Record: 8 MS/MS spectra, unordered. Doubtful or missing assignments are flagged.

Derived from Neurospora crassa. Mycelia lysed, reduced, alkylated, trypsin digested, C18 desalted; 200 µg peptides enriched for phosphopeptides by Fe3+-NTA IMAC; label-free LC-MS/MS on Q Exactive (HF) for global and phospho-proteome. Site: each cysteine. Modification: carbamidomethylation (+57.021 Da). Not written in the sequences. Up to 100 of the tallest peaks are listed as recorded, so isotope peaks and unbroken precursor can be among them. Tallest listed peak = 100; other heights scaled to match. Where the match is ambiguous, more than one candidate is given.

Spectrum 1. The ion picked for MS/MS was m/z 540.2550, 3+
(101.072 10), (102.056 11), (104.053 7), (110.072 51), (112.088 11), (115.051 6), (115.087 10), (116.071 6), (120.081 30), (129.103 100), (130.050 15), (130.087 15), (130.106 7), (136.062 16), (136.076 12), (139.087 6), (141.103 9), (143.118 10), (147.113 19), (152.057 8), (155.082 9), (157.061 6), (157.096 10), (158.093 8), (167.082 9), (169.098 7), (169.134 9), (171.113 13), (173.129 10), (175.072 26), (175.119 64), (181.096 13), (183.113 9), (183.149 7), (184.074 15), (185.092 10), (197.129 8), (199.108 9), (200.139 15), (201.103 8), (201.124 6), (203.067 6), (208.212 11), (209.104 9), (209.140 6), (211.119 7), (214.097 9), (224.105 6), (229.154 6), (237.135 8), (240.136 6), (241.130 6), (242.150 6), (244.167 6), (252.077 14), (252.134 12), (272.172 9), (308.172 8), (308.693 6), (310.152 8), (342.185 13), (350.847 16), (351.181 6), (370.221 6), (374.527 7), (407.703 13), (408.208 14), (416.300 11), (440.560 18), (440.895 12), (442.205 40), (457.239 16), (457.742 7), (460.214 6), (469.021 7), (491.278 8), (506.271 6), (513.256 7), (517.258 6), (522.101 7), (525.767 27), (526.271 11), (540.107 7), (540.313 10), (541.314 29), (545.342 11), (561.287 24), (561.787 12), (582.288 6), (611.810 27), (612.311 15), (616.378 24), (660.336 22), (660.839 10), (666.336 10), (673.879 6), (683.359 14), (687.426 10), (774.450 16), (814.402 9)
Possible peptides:
- AKSETT(ph)M(ox)SAAELKR | low, 50%
- AKS(ph)ETTM(ox)SAAELKR | very low, 30%
- AKSET(ph)TM(ox)SAAELKR | very low, 20%
The doubt is over which residue is modified.
Precursor neutral mass: 1617.743 Da
Assignments, taking the likeliest candidate: 102.056: E immonium; 104.053: M immonium; 112.088: R-NH3 immonium; 158.093: y1-NH3; 175.119: y1; 183.113: b2-NH3; 200.139: b2; 308.693: y5^2+; 416.300: y3; 517.258: b5; 545.342: y4; 616.378: y5; 774.450: y7

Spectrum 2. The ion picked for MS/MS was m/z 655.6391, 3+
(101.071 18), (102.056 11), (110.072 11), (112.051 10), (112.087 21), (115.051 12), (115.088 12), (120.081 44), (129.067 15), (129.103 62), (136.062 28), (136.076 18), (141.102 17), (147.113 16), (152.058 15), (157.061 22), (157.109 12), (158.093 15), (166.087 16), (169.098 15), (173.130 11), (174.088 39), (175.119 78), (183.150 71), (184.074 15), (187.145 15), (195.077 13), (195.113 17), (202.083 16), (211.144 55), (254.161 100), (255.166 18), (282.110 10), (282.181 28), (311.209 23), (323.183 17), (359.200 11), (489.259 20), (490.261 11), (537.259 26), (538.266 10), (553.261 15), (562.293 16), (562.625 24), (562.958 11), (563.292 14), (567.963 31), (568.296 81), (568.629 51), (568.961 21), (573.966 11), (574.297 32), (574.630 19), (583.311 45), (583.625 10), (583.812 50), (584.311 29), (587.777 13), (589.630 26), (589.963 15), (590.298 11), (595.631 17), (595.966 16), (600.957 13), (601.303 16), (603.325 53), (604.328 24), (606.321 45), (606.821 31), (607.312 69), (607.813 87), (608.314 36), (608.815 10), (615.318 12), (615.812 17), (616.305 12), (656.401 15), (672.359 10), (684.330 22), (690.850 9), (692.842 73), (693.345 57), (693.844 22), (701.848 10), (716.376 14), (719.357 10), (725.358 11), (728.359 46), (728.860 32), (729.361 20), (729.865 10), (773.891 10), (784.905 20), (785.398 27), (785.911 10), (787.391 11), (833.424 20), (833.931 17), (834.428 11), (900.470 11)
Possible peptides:
- NSPLAPLTCQS(ph)PNSSRR | high, 95%
Calculated monoisotopic mass: 1963.8935 Da
Precursor error: +1.0 ppm
Precursor neutral mass: 1963.895 Da
Stretches of unproven order: N1-S2, P3-S11, P12-R16
Assignments: 101.071: Q immonium; 112.087: R-NH3 immonium; 157.109: y1-H2O; 158.093: y1-NH3; 174.088: a2; 175.119: y1; 184.074: b2-H2O; 202.083: b2; 282.110: b3-NH3; 282.181: int(PLA); 537.259: y9-H3PO4^2+; 562.293: b6-H2O; 587.777: y10-H3PO4^2+; 601.303: y5-H2O; 692.842: y12-H3PO4^2+; 693.345: y12-H3PO4^2+ iso1; 693.844: y12-H3PO4^2+ iso2; 716.376: y6; 728.359: y13-H3PO4^2+; 728.860: y13-H3PO4^2+ iso1; 729.361: y13-H3PO4^2+ iso2; 729.865: y13-H3PO4^2+ iso3; 784.905: y14-H3PO4^2+; 785.398: y7-H3PO4; 833.424: y15-H3PO4^2+; 833.931: y15-H3PO4^2+ iso1; 834.428: y15-H3PO4^2+ iso2

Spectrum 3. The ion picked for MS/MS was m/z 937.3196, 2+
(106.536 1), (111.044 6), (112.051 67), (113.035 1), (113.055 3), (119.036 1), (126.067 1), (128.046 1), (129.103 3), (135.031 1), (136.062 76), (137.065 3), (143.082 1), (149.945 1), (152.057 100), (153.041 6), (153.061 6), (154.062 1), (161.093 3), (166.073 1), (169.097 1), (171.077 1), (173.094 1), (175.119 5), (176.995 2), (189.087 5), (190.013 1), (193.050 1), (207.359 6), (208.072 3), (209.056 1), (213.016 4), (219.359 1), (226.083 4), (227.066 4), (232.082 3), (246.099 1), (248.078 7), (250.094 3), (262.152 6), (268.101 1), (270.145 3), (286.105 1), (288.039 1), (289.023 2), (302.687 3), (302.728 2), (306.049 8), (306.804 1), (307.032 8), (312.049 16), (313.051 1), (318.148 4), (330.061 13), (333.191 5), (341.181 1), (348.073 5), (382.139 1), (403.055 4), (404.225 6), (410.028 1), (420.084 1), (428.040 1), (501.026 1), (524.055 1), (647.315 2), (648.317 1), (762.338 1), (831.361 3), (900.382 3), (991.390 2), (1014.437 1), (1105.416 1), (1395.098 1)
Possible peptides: unknown
Precursor neutral mass: 1872.625 Da

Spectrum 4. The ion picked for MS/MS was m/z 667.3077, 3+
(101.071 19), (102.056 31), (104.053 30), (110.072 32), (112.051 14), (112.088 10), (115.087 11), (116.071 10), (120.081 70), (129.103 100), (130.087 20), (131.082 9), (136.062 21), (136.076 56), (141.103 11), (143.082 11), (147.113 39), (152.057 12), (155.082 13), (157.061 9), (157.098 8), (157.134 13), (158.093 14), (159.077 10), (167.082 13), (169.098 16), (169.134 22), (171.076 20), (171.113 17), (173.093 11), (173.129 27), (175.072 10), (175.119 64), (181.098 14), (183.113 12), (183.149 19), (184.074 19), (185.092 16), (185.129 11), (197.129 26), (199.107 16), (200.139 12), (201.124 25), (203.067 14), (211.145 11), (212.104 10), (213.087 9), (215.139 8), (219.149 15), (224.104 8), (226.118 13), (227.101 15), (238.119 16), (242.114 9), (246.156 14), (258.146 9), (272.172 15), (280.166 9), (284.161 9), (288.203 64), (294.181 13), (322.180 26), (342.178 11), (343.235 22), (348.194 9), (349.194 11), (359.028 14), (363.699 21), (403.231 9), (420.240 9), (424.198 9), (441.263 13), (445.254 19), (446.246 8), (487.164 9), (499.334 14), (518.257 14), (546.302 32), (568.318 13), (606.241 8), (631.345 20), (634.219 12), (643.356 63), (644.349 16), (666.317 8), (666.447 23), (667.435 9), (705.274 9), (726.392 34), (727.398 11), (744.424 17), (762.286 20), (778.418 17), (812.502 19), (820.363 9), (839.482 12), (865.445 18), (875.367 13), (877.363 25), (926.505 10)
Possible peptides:
- DSM(ox)HFAGLTSLT(ph)PTGVNR | high, 85%
Calculated monoisotopic mass: 1998.8870 Da
Precursor error: +7.1 ppm
Precursor neutral mass: 1998.901 Da
Stretches of unproven order: D1-S2, M3-H4, T9-T12, G15-N17
Assignments: 104.053: M immonium; 110.072: H immonium; 112.088: R-NH3 immonium; 120.081: F immonium; 158.093: y1-NH3; 175.072: a2; 175.119: y1; 203.067: b2; 258.146: int(TGV); 322.180: y6^2+; 363.699: y7-H3PO4^2+; 420.240: y8-H3PO4^2+; 445.254: y4; 487.164: b4; 546.302: y5; 606.241: a5; 634.219: b5; 643.356: y6; 644.349: y6 iso1; 705.274: b6; 726.392: y7-H3PO4; 727.398: y7-H3PO4 iso1; 762.286: b7; 839.482: y8-H3PO4; 875.367: b8; 926.505: y9-H3PO4

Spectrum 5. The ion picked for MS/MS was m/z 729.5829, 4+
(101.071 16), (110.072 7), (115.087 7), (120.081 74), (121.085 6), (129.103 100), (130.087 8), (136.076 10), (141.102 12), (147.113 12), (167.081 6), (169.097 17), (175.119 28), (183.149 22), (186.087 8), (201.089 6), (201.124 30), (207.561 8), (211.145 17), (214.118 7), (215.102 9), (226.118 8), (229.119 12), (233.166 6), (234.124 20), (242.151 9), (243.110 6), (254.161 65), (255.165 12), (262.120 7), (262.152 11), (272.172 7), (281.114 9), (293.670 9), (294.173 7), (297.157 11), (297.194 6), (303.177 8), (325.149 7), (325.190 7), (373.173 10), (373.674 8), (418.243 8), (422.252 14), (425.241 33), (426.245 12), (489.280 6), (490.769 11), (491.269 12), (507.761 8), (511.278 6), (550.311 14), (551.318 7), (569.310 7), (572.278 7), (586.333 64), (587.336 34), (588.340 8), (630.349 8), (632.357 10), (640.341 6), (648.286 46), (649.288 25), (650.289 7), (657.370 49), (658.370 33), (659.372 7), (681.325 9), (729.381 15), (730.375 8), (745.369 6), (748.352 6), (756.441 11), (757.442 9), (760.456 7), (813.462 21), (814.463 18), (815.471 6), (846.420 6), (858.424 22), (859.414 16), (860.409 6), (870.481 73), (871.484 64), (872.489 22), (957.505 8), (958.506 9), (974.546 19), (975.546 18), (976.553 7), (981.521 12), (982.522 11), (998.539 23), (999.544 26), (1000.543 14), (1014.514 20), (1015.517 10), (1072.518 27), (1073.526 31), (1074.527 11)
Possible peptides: no confident match
Precursor neutral mass: 2914.302 Da

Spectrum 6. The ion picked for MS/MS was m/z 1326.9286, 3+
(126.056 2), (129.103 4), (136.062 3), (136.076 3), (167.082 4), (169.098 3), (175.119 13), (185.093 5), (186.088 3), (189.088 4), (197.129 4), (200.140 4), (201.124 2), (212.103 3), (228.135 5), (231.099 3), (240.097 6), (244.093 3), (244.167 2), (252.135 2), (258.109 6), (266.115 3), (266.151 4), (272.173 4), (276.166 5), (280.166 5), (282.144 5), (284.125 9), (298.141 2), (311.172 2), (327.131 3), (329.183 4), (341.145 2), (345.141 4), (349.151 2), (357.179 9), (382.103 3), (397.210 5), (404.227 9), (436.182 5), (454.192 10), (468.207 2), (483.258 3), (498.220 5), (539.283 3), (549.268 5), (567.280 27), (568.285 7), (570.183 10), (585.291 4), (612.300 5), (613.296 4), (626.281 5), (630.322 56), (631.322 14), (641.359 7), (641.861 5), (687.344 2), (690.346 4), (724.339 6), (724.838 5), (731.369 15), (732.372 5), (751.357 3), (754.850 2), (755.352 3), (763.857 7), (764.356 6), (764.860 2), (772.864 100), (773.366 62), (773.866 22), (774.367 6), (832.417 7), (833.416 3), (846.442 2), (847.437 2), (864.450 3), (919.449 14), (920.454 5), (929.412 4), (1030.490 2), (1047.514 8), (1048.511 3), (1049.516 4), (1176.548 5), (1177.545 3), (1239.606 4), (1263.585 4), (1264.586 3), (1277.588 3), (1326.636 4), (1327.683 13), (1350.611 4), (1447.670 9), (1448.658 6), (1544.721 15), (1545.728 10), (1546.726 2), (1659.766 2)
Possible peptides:
- STS(ph)VDLPSLGQEGM(ox)EYANITENPPSSEQSTTPEQTR with an M+2 precursor | low, 45%
- STS(ph)VDLPSLGQEGM(ox)EYANITEN(deam)PPSSEQSTTPEQTR with an M+1 precursor | very low, 20%
- S(ph)TSVDLPSLGQEGM(ox)EYANITENPPSSEQSTTPEQTR with an M+2 precursor | very low, 5%
Precursor neutral mass: 3977.764 Da (M+2 peak)
Assignments, taking the likeliest candidate: 136.076: Y immonium; 167.082: int(PS-H2O); 175.119: y1; 185.093: int(PS); 186.088: int(GQ); 189.088: b2; 200.140: int(NI-CO); 201.124: int(SL); 212.103: int(NP); 228.135: int(NI); 231.099: int(TE); 244.093: int(EN); 258.109: b3-H3PO4; 276.166: y2; 282.144: int(PPS); 311.172: int(NIT-H2O); 327.131: int(TEN-H2O); 329.183: int(NIT); 341.145: int(ENP); 345.141: int(TEN); 349.151: int(YAN); 357.179: b4-H3PO4; 382.103: int(S(ph)VD); 404.227: y3; 483.258: int(PSLGQ); 498.220: int(PPSSE); 570.183: b5; 585.291: b6-H3PO4; 612.300: int(PSLGQE); 613.296: int(PSLGQE) iso1; 626.281: int(PPSSEQ); 630.322: y5; 631.322: y5 iso1; 724.339: y13^2+; 724.838: y13^2+ iso1; 731.369: y6; 732.372: y6 iso1; 763.857: y14-H2O^2+; 764.356: y14-H2O^2+ iso1; 764.860: y14-H2O^2+ iso2; 772.864: y14^2+; 773.366: y14^2+ iso1; 773.866: y14^2+ iso2; 774.367: y14^2+ iso3; 832.417: y7; 833.416: y7 iso1; 919.449: y8; 920.454: y8 iso1; 1030.490: y9-NH3; 1047.514: y9; 1048.511: y9 iso1; 1049.516: y9 iso2; 1176.548: y10; 1177.545: y10 iso1; 1263.585: y11; 1264.586: y11 iso1; 1350.611: y12; 1447.670: y13; 1448.658: y13 iso1; 1544.721: y14; 1545.728: y14 iso1; 1546.726: y14 iso2

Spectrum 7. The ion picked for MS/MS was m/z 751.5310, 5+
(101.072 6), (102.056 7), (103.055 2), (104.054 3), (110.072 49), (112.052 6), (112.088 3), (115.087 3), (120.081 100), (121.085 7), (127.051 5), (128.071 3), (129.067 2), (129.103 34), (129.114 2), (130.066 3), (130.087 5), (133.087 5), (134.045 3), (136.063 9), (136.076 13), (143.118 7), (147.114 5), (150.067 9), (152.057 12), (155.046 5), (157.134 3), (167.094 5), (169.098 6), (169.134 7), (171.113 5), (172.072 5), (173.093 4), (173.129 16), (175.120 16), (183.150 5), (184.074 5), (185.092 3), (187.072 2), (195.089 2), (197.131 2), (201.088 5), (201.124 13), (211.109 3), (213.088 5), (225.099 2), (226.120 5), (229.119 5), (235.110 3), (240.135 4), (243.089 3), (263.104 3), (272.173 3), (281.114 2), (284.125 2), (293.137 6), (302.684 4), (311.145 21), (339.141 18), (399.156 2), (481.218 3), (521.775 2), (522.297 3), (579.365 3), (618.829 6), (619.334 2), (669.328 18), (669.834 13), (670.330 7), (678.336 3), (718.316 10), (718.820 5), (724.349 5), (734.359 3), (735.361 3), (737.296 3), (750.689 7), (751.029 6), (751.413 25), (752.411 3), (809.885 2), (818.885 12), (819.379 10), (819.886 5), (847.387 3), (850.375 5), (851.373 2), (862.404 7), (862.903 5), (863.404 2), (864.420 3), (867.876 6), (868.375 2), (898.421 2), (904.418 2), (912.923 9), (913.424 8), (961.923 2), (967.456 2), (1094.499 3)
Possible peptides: no confident match
Precursor neutral mass: 3752.619 Da

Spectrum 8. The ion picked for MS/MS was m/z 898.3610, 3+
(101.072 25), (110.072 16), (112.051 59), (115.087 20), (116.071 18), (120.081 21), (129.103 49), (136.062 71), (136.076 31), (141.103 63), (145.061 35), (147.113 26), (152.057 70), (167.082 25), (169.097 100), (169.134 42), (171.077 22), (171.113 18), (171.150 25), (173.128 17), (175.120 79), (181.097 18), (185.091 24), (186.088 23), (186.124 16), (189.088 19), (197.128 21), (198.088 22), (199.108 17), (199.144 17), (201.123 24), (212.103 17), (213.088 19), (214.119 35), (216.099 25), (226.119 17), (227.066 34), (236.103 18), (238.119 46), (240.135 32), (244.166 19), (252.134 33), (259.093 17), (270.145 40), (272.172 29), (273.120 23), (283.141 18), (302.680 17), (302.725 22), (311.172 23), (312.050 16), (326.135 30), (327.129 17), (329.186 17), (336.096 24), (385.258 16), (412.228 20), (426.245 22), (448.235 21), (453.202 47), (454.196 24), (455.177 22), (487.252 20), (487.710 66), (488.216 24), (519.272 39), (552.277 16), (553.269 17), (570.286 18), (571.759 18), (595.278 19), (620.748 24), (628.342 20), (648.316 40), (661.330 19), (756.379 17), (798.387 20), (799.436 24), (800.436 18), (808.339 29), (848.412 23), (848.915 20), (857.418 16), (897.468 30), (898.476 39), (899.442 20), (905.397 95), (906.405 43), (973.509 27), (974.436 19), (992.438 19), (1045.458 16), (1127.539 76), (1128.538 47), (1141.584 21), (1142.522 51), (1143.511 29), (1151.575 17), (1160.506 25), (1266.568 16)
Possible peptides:
- SGINT(ph)PDTDSLSGQPAS(ph)PCEACLR | moderate, 65%
- SGINTPDTDS(ph)LSGQPAS(ph)PCEACLR | very low, 10%
- S(ph)GINTPDTDSLSGQPAS(ph)PCEACLR | very low, 10%
- SGINTPDTDSLS(ph)GQPAS(ph)PCEACLR | very low, 10%
The doubt is over which residue is modified.
Precursor neutral mass: 2692.061 Da
Assignments, taking the likeliest candidate: 101.072: Q immonium; 145.061: b2; 175.120: y1; 240.135: b3-H2O; 273.120: int(SGQ); 283.141: int(GQP); 336.096: int(PAS(ph)); 448.235: y3; 453.202: y7^2+; 487.710: y8-H3PO4^2+; 488.216: y8-H3PO4^2+ iso1; 519.272: y4; 552.277: b6-H3PO4; 571.759: y10-H3PO4^2+; 620.748: y10^2+; 648.316: y5; 808.339: y6; 905.397: y7; 906.405: y7 iso1; 1045.458: y9-H3PO4